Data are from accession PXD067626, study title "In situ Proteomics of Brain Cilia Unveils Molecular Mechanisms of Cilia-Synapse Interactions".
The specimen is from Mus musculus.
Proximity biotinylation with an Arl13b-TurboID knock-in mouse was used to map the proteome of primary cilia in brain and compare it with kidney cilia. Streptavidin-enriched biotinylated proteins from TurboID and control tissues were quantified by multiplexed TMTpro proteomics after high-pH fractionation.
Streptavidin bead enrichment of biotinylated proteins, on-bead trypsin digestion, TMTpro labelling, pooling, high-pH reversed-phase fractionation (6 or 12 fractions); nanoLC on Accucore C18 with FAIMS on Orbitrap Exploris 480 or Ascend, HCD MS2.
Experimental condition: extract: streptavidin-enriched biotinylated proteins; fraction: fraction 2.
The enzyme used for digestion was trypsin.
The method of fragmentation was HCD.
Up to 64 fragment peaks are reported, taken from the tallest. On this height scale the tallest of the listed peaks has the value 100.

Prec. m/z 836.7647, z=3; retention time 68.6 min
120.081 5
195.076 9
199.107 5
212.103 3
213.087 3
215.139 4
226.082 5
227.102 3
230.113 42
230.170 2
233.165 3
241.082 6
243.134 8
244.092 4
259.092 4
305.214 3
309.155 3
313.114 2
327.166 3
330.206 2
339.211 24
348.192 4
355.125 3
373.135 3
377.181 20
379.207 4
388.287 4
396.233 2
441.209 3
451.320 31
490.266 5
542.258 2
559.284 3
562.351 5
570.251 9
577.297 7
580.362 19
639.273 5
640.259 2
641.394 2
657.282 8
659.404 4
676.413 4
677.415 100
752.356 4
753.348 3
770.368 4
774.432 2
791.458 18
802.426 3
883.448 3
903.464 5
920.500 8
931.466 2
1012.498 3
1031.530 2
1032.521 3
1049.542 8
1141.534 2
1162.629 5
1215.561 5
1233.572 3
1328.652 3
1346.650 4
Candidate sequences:
#1 TQFLSPTQNESLLEENPEK[TMTpro] | firm
Modified residues: a TMTpro tag on K19
Theoretical neutral mass: 2507.2716 Da
Matched intensity: 87%
Cleavages seen: 13 of 18
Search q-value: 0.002
Taxon: Mus musculus
Neutral mass: 2507.272 Da
Order not shown by the fragments: T1-Q2, P6-Q8, N9-S11
Peaks accounted for:
120.081 5 F immonium
195.076 9 ?
199.107 5 PT internal
212.103 3 b2-18
213.087 3 b2-17
215.139 4 LE-28 internal
226.082 5 NE-18 internal
227.102 3 PE internal
230.113 42 b2
230.170 2 ?
233.165 3 ?
241.082 6 EE-18 internal
243.134 8 LE internal
244.092 4 NE internal
259.092 4 EE internal
305.214 3 tag ion
309.155 3 PTQ-18 internal
313.114 2 ?
327.166 3 PTQ internal
330.206 2 y3-18^2
339.211 24 y3^2
348.192 4 FLS internal
355.125 3 EEN-18 internal
373.135 3 EEN internal
377.181 20 b3
379.207 4 ?
388.287 4 ?
396.233 2 y4^2
441.209 3 PTQN internal
451.320 31 y1
490.266 5 b4
542.258 2 ?
559.284 3 b5-18
562.351 5 y2-18
570.251 9 PTQNE internal
577.297 7 b5
580.362 19 y2
639.273 5 ?
640.259 2 ?
641.394 2 ?
657.282 8 PTQNES internal
659.404 4 y3-18
676.413 4 ?
677.415 100 y3
752.356 4 ?
753.348 3 ?
770.368 4 ?
774.432 2 y4-17
791.458 18 y4
802.426 3 ?
883.448 3 ?
903.464 5 b8
920.500 8 y5
931.466 2 ?
1012.498 3 ?
1031.530 2 y6-18
1032.521 3 y6-17
1049.542 8 y6
1141.534 2 ?
1162.629 5 y7
1215.561 5 b11-18
1233.572 3 b11
1328.652 3 b12-18
1346.650 4 b12